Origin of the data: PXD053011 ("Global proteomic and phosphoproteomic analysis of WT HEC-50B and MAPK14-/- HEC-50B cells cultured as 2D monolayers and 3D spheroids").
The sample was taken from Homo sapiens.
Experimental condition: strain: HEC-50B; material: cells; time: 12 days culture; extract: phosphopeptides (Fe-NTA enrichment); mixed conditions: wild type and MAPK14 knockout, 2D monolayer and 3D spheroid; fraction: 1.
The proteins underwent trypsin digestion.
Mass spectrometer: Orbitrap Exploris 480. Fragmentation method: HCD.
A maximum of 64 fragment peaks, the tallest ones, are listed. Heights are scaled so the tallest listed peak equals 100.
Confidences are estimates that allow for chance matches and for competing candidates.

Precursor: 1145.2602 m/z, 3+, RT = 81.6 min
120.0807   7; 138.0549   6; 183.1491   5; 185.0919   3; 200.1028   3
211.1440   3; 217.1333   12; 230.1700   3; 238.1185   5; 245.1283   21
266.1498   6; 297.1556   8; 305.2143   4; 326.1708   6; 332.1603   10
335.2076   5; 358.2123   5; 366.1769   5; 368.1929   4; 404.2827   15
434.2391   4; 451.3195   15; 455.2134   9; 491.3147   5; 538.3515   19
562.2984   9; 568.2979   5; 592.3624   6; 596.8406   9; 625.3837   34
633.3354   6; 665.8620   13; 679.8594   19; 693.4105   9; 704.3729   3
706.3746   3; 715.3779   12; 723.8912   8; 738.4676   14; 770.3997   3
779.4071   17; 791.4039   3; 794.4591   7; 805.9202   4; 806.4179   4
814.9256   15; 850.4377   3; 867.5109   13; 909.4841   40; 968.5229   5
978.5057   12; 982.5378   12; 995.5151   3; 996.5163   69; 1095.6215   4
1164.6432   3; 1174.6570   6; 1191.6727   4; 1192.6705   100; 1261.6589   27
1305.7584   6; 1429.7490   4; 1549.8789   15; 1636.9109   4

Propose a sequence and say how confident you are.
(tmtpro)-VSTTTDSPVS(ph)PAQAASPFIPLDELSSK(tmtpro)
Posterior probability: 0.98
Runners-up: none

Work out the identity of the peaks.
imm. F (120.08); int. IP-CO (183.15); int. SP (185.09); int. AQ (200.10); int. IP (211.14); int. PF-CO (217.13); int. PF (245.13); int. PAQ (297.16); whole tag (305.21); int. PLD (326.17); int. SPF (332.16); int. PFI (358.21); int. PAQA (368.19); b1+ (404.28); y1+ (451.32); int. PLDE (455.21); b2+ (491.31); y2+ (538.35); int. PLDEL (568.30); b3+ (592.36); y8++ (596.84); y3+ (625.38); b4+ (693.41); y4+ (738.47); b5+ (794.46); y5+ (867.51); b6+ (909.48); a7+ (968.52); b7-H2O+ (978.51); y6+ (982.54); b7+ (996.52); y7+ (1095.62); y8-H2O+ (1174.66); y8+ (1192.67); b10-H3PO4+ (1261.66); y9+ (1305.76); b12-H3PO4+ (1429.75); y11+ (1549.88); y12+ (1636.91)